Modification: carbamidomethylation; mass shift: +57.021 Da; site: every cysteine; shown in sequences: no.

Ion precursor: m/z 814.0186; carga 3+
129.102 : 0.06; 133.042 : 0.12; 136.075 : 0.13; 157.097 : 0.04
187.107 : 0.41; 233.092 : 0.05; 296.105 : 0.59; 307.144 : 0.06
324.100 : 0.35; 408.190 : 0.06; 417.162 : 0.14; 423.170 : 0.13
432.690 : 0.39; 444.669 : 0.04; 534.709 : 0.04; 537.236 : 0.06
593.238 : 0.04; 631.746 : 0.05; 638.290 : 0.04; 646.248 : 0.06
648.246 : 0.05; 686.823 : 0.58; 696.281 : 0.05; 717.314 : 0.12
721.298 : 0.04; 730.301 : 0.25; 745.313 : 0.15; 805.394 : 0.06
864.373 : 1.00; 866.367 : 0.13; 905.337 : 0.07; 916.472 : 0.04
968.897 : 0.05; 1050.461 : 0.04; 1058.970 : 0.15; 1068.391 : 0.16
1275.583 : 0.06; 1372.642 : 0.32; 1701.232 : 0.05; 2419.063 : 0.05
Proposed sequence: CYVEDTHYPPGASVPTEETCK
Assignment confidence: 99%
Other possibilities: n/a
Modifications: only the fixed ones
Calculated monoisotopic mass: 2439.0359 Da
Explained intensity: 81%
From protein: Mucin-2 (MUC2, Q02817)
Taxon: Homo sapiens
Residues whose order the peaks leave open: C1-Y2, E4-H7, P10-A12, S13-V14, P15-E17, C20-K21
Peak assignments:
ion	m/z
y2 +CK	307.144
y3 +T	408.190
y4 +E	537.236
y7 +PTE	864.373
y7 2+	432.690
y9 +SV	1050.461
y12 +PGA	1275.583
y12 2+	638.290
y13 +P	1372.642
y13 2+	686.823
y19 2+	1058.970
b2 +CY	324.100
b3 +V	423.170
b7	905.337
b8 +Y	1068.391
b8 2+	534.709
y1-H2O	129.102
b13-H2O 2+	730.301
a1	133.042
a2	296.105
int SV	187.107
immonium Y	136.075

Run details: Sampled organism(s): Homo sapiens. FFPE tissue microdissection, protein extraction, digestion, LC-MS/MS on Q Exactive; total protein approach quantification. Recorded for this sample: material: colorectal tissue, microdissected cells (FFPE); clinical group: normal mucosa. Frag. method: HCD.